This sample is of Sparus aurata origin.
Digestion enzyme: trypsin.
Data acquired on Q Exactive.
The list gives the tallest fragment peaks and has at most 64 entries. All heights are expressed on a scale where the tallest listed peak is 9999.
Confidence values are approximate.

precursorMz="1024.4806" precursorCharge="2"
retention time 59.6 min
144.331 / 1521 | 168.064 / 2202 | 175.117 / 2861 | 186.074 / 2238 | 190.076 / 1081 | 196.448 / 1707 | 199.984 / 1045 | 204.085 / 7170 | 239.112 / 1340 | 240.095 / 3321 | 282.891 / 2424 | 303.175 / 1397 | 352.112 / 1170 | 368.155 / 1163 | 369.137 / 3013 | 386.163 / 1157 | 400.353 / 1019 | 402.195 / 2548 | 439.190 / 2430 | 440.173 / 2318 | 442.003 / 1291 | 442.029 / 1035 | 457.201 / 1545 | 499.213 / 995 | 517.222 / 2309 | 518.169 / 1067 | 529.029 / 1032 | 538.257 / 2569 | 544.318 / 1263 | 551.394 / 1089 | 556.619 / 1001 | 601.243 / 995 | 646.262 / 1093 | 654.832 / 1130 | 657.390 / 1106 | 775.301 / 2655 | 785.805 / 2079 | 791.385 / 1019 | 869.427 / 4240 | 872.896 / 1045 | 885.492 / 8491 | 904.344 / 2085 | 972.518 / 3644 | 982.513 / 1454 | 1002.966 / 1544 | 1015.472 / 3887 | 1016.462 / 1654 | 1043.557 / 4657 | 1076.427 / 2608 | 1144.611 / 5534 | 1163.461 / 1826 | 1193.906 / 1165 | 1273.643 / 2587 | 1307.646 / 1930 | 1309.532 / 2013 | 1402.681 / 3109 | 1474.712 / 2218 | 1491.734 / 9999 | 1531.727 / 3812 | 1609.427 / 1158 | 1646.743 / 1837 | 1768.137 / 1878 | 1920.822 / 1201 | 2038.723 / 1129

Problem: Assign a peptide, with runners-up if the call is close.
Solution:
1. KGTDDEEETASPMLQIQR (prob. 99%)

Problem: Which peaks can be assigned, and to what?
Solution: y1 (175.117) | y2 (303.175) | b4 (402.195) | b5-H2O (499.213) | b5 (517.222) | y4 (544.318) | b6 (646.262) | y5 (657.390) | b7 (775.301) | y7 (885.492) | b8 (904.344) | y8 (972.518) | p-H2O^2+ (1015.472) | y9 (1043.557) | b10 (1076.427) | y10 (1144.611) | b11 (1163.461) | y11 (1273.643) | y12 (1402.681) | y13 (1531.727) | y14 (1646.743)
Probable co-eluting peptide: QQEAVPSPNNLPASTGPPDK (2+, m/z 1024.01): b3 (386.163) | b4 (457.201) | y9 (869.427) | y10 (982.513) | y13 (1307.646) | y15 (1491.734)